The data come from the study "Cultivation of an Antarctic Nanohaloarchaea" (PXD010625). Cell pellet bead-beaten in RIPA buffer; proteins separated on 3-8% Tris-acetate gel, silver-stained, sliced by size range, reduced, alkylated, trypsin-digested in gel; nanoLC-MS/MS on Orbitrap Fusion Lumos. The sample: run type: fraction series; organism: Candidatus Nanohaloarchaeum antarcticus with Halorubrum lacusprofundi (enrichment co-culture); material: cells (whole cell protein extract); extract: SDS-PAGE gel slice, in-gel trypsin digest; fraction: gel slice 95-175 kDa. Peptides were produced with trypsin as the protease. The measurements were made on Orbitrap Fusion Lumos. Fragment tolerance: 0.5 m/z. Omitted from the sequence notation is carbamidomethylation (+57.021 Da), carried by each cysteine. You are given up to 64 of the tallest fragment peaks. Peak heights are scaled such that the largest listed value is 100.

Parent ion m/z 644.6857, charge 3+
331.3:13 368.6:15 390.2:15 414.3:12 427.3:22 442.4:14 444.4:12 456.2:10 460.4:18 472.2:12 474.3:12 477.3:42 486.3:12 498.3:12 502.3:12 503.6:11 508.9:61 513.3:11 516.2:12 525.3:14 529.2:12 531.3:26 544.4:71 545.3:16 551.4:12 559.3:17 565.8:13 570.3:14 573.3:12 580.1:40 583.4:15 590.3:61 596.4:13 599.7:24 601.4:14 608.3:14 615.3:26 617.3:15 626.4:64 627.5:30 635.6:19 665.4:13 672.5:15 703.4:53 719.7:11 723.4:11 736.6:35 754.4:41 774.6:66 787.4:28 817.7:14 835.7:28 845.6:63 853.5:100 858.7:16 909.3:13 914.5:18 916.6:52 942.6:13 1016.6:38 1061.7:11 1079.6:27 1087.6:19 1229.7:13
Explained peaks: 390.2 y3+; 427.3 b10++; 477.3 y4+; 508.9 b11++; 525.3 b6+; 544.4 b12++; 573.3 y5-NH3+; 580.1 b13++; 590.3 y5+; 596.4 b7+; 615.3 b14++; 665.4 b8-H2O+; 703.4 y6+; 754.4 b9+; 774.6 y7+; 845.6 y8+; 853.5 b10+; 916.6 y9+; 1016.6 b11+; 1079.6 y10+; 1087.6 b12+; 1229.7 b14+
Interpretation: SPVGLAASAVYAAALLSNEK 99%
Mods: none | Monoisotopic mass: 1931.0364 Da | Precursor mass error: -0.6 ppm | Share of listed intensity explained: 55% | Bond coverage: 11 of 19 | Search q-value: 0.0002 | Precursor neutral mass: 1931.035 Da